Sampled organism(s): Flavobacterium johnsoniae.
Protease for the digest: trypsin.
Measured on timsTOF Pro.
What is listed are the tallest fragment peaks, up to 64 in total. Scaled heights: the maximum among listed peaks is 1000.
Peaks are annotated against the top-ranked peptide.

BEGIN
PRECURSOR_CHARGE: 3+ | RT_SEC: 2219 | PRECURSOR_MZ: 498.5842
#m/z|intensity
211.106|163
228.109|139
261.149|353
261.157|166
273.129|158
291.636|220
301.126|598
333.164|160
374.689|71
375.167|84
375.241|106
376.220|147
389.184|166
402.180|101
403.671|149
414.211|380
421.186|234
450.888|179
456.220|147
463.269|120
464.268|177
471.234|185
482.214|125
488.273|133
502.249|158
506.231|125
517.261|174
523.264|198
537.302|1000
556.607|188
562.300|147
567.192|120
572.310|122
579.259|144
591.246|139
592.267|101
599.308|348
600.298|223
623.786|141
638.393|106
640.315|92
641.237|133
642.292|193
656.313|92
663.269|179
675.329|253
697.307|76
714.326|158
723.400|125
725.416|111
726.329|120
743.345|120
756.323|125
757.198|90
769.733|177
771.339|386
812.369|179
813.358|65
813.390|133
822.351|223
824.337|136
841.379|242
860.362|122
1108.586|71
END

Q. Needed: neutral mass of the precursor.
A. The calculation (m/z − 1.00728) × 3 returns 1492.731 Da.

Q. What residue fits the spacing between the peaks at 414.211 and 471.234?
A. Subtraction gives 57.023, which matches the residue mass of glycine (G) (57.021).

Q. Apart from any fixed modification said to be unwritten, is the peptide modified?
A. Modifications to report: none.

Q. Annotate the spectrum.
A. 261.16: y2, 537.30: y4, 723.40: y6, 301.13: b2, 414.21: b3, 471.23: b4, 714.33: b6, 771.34: b7, 291.64: b5-NH3++, 743.35: a7, 376.22: internal VYL

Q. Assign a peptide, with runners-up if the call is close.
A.
1) YHLGQDGSVYLNK	0.99

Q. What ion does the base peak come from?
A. The m/z 537.302 peak is y4, meaning the last 4 residues (YLNK), charge 1+.